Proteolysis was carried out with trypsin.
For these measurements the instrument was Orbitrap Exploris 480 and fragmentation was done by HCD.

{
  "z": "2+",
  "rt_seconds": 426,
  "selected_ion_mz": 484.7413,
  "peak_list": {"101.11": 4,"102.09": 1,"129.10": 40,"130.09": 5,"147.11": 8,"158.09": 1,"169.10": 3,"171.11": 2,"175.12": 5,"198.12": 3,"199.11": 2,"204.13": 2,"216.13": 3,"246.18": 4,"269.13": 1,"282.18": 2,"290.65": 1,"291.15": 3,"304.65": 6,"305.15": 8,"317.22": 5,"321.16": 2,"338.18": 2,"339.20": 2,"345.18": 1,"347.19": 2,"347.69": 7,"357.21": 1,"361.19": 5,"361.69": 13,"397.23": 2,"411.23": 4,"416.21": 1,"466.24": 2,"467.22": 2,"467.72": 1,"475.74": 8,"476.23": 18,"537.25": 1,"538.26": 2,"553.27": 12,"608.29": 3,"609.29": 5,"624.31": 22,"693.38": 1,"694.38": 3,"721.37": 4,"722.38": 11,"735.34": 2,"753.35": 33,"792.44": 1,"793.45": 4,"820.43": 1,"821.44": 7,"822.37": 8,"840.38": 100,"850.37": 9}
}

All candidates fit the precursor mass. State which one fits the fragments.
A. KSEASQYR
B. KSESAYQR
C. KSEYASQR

A (KSEASQYR). Counting the matched b and y ions gives 10 for A, 7 for B and 6 for C.

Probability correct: 0.90
Peak annotations:
- a1, 101.11
- y1-NH3, 158.09
- y1, 175.12
- b2-H2O, 198.12
- b2-NH3, 199.11
- b2, 216.13
- y2-NH3, 321.16
- y2, 338.18
- b3, 345.18
- b4, 416.21
- y3, 466.24
- parent-H2O^2+, 475.74
- parent-NH3^2+, 476.23
- y4, 553.27
- y5, 624.31
- y6-H2O, 735.34
- y6, 753.35
- y7-H2O, 822.37
- y7, 840.38